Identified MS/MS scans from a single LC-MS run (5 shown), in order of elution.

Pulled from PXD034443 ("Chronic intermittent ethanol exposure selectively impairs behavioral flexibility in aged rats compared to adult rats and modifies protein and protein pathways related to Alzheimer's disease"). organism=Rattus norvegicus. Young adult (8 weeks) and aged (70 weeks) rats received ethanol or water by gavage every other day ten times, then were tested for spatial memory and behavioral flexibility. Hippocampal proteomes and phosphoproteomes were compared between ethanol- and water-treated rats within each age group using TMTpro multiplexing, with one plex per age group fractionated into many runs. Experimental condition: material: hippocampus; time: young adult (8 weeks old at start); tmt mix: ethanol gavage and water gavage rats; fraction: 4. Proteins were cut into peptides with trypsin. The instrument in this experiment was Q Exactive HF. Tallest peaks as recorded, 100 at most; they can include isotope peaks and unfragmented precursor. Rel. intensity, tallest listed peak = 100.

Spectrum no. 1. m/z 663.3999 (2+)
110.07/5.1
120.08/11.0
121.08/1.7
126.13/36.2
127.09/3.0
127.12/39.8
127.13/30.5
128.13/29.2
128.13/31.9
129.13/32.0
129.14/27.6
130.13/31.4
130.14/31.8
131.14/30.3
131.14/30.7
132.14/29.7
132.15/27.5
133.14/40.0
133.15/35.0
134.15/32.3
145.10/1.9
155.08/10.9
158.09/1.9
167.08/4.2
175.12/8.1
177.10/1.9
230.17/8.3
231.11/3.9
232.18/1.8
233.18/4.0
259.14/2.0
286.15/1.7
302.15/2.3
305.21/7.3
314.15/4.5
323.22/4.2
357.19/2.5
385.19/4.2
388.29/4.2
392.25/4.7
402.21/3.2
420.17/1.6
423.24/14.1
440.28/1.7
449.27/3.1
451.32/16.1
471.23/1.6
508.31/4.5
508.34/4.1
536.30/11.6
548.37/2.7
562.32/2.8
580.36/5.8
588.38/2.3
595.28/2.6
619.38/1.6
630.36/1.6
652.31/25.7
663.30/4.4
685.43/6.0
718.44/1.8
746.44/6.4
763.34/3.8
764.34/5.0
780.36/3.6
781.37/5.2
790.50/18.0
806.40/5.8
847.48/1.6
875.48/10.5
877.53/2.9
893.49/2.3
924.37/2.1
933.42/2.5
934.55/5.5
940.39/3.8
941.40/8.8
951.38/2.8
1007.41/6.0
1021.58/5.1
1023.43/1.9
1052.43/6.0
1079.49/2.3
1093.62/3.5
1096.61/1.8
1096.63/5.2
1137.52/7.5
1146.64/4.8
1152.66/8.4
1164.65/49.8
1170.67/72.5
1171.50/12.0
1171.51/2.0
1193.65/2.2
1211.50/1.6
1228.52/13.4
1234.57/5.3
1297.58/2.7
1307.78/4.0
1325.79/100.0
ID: (+304.21)-SGSPLEK(+304.21) (0.90)
Modifications: a TMTpro tag on the N-terminus and a TMTpro tag on K7
Theoretical neutral mass: 1324.7848 Da
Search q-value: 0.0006
Species: Rattus norvegicus
Measured neutral mass: 1324.785 Da
Matched peaks: y1 451.32; y2 580.36; y4 790.50; y5 877.53; y6 934.55; b1 392.25; b2 449.27; b3 536.30; b5 746.44; b6 875.48; a3 508.31; a5 718.44; a6 847.48; prec 1325.79; cleaved tag 305.21; reporter ion 126.13; reporter ion 127.12; reporter ion 127.13; reporter ion 128.13; reporter ion 128.13; reporter ion 129.13; reporter ion 129.14; reporter ion 130.13; reporter ion 130.14; reporter ion 131.14; reporter ion 131.14; reporter ion 132.14; reporter ion 132.15; reporter ion 133.14; reporter ion 133.15; reporter ion 134.15

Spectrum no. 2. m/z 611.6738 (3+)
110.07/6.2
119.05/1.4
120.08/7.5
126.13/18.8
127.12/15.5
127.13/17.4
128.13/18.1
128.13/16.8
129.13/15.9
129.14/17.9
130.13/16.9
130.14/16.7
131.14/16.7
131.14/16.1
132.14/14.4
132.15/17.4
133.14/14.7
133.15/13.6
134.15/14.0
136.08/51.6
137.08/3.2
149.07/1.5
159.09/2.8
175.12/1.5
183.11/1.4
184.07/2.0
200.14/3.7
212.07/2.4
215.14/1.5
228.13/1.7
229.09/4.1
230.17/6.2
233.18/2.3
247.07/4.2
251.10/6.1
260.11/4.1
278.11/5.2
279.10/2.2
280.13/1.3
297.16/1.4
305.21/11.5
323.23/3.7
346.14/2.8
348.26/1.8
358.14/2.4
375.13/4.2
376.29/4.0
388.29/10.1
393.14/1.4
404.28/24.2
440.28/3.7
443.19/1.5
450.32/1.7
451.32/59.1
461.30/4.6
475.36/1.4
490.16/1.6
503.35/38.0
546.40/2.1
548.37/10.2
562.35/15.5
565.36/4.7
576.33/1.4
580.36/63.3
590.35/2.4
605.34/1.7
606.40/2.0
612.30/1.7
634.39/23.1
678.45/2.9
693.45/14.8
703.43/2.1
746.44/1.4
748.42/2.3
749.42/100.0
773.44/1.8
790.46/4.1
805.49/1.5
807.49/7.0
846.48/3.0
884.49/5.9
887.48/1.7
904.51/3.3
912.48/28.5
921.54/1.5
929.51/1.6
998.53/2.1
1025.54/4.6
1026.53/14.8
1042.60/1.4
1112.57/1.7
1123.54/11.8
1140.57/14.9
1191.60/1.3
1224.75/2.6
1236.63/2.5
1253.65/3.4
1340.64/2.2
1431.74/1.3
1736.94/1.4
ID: (+304.21)-VVMDYNNLEK(+304.21) (0.99)
Modifications: a TMTpro tag on the N-terminus and a TMTpro tag on K10
Theoretical neutral mass: 1831.9999 Da
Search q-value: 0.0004
Species: Rattus norvegicus
Measured neutral mass: 1832.000 Da
Matched peaks: y1 451.32; y2 580.36; y3 693.45; y4 807.49; y5 921.54; b1 404.28; b2 503.35; b3 634.39; b4 749.42; b5 912.48; b6 1026.53; b7 1140.57; b8 1253.65; y2-H2O 562.35; y4-NH3 790.46; y5-NH3 904.51; b7-NH3 1123.54; b8-NH3 1236.63; a1 376.29; a2 475.36; a3 606.40; a5 884.49; a6 998.53; a7 1112.57; NL-CO internal 200.14; NL internal 228.13; NN internal 229.09; MD internal 247.07; DY-CO internal 251.10; YN internal 278.11; DY internal 279.10; VMD internal 346.14; DYN internal 393.14; Imm-Y 136.08; cleaved tag 305.21; reporter ion 126.13; reporter ion 127.12; reporter ion 127.13; reporter ion 128.13; reporter ion 128.13; reporter ion 129.13; reporter ion 129.14; reporter ion 130.13; reporter ion 130.14; reporter ion 131.14; reporter ion 131.14; reporter ion 132.14; reporter ion 132.15; reporter ion 133.14; reporter ion 133.15; reporter ion 134.15; Imm-Y iso1 137.08

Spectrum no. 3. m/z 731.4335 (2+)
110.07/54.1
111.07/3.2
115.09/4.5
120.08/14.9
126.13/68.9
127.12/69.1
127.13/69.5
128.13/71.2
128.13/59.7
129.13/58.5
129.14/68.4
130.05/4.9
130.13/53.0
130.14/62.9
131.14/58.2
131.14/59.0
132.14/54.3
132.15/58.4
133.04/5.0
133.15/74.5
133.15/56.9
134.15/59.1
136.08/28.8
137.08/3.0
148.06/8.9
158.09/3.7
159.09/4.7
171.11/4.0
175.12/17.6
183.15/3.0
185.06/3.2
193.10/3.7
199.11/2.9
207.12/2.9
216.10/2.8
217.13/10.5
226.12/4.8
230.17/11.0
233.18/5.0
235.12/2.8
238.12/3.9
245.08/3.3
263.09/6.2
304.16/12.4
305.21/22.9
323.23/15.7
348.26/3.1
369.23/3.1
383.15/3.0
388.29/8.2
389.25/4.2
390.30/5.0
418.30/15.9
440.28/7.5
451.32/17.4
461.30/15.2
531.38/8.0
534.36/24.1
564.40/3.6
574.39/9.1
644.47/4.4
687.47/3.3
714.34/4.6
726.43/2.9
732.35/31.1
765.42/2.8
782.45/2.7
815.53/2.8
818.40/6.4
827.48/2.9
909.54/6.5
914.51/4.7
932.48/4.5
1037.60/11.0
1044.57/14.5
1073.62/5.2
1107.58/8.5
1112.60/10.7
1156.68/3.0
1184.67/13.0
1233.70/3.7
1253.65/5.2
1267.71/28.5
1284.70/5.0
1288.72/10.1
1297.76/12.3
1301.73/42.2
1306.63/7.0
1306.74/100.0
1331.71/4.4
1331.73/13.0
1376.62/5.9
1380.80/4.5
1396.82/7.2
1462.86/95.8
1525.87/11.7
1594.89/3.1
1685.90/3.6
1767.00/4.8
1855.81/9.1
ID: (+304.21)-ILIGNEELTR (0.90)
Modifications: a TMTpro tag on the N-terminus
Theoretical neutral mass: 1460.8523 Da
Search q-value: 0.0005
Species: Rattus norvegicus
Measured neutral mass: 1460.852 Da
Matched peaks: y1 175.12; y3 389.25; y7 818.40; y9 1044.57; b1 418.30; b2 531.38; b3 644.47; b5 815.53; b7 1073.62; y1-NH3 158.09; a1 390.30; cleaved tag 305.21; reporter ion 126.13; reporter ion 127.12; reporter ion 127.13; reporter ion 128.13; reporter ion 128.13; reporter ion 129.13; reporter ion 129.14; reporter ion 130.13; reporter ion 130.14; reporter ion 131.14; reporter ion 131.14; reporter ion 132.14; reporter ion 132.15; reporter ion 133.15; reporter ion 133.15; reporter ion 134.15

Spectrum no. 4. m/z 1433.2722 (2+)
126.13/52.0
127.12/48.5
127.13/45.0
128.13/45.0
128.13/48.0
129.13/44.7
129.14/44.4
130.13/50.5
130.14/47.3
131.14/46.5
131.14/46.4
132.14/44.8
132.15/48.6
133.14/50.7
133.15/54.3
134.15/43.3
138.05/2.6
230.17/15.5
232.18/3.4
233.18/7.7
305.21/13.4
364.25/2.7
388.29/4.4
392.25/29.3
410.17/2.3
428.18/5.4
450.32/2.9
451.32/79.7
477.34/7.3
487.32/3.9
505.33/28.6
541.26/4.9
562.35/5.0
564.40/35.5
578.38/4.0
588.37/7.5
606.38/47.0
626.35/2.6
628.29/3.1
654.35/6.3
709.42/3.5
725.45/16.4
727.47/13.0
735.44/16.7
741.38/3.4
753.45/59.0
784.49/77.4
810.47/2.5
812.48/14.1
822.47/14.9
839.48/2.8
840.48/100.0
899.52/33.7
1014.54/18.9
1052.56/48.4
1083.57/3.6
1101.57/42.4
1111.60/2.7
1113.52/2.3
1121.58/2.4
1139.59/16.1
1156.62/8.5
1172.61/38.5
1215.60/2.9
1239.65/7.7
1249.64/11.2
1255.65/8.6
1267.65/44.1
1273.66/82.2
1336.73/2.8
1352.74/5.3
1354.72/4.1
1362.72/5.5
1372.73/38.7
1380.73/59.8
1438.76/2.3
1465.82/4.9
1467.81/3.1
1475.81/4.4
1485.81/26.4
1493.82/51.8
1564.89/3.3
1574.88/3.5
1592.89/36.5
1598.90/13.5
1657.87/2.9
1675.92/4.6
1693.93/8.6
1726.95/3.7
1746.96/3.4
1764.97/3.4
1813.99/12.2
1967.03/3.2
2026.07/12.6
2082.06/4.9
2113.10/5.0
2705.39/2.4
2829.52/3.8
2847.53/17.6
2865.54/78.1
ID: (+304.21)-SLTFSPDSQLLVTASDDGYIK(+304.21) (0.99)
Modifications: a TMTpro tag on the N-terminus and a TMTpro tag on K21
Theoretical neutral mass: 2864.5305 Da
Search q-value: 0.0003
Species: Rattus norvegicus
Measured neutral mass: 2864.530 Da
Matched peaks: y1 451.32; y2 564.40; y3 727.47; y4 784.49; y5 899.52; y6 1014.54; y7 1101.57; y8 1172.61; y9 1273.66; y10 1372.73; y11 1485.81; y12 1598.90; y13 1726.95; y14 1813.99; y16 2026.07; y17 2113.10; b1 392.25; b2 505.33; b3 606.38; b4 753.45; b5 840.48; b7 1052.56; b8 1139.59; b9 1267.65; b10 1380.73; b11 1493.82; b12 1592.89; b13 1693.93; b14 1764.97; b16 1967.03; b17 2082.06; y7-H2O 1083.57; y9-H2O 1255.65; y10-H2O 1354.72; y11-H2O 1467.81; b2-H2O 487.32; b3-H2O 588.37; b4-H2O 735.44; b5-H2O 822.47; b8-H2O 1121.58; b9-H2O 1249.64; b10-H2O 1362.72; b11-H2O 1475.81; b12-H2O 1574.88; b13-H2O 1675.92; b14-H2O 1746.96; a1 364.25; a2 477.34; a3 578.38; a4 725.45; a5 812.48; a8 1111.60; a9 1239.65; a10 1352.74; a11 1465.82; a12 1564.89; prec 2865.54; PDSQ internal 428.18; PDSQL internal 541.26; PDSQLL internal 654.35; cleaved tag 305.21; reporter ion 126.13; reporter ion 127.12; reporter ion 127.13; reporter ion 128.13; reporter ion 128.13; reporter ion 129.13; reporter ion 129.14; reporter ion 130.13; reporter ion 130.14; reporter ion 131.14; reporter ion 131.14; reporter ion 132.14; reporter ion 132.15; reporter ion 133.14; reporter ion 133.15; reporter ion 134.15

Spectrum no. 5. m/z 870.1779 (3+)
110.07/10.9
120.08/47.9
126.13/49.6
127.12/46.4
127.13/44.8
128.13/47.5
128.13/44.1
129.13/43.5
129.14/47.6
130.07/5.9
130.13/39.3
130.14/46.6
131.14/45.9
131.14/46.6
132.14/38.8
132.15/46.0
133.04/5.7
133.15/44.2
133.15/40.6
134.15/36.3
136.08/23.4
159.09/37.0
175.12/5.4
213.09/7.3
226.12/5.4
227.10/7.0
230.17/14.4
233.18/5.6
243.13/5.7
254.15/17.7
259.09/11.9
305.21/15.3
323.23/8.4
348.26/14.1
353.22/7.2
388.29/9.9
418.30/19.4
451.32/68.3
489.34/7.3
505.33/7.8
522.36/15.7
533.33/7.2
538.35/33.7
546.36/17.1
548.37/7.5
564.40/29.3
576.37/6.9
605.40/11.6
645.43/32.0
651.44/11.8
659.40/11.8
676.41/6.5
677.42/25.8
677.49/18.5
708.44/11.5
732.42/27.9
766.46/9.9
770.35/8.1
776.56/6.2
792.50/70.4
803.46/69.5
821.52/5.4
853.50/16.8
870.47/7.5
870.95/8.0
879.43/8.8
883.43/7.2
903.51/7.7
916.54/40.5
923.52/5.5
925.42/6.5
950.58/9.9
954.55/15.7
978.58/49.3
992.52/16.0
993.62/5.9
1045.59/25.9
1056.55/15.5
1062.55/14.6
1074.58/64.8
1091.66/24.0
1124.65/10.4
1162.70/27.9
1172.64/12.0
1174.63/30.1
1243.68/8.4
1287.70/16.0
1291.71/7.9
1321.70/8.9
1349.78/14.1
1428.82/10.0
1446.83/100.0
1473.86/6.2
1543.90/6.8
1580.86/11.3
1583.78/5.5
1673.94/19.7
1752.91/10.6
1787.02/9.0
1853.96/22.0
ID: (+304.21)-IQVFWIAPPTGTGC(+57.02)VILK(+304.21) (0.99)
Modifications: a TMTpro tag on the N-terminus, carbamidomethylation on C14 and a TMTpro tag on K18
Theoretical neutral mass: 2607.5108 Da
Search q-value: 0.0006
Measured neutral mass: 2607.512 Da
Matched peaks: y1 451.32; y2 564.40; y3 677.49; y4 776.56; y6 993.62; y10 1349.78; y11 1446.83; b1 418.30; b2 546.36; b3 645.43; b4 792.50; b5 978.58; b6 1091.66; b7 1162.70; y11-H2O 1428.82; a5 950.58; Imm-F 120.08; Imm-C(cam) 133.04; Imm-W 159.09; cleaved tag 305.21; reporter ion 126.13; reporter ion 127.12; reporter ion 127.13; reporter ion 128.13; reporter ion 128.13; reporter ion 129.13; reporter ion 129.14; reporter ion 130.13; reporter ion 130.14; reporter ion 131.14; reporter ion 131.14; reporter ion 132.14; reporter ion 132.15; reporter ion 133.15; reporter ion 133.15; reporter ion 134.15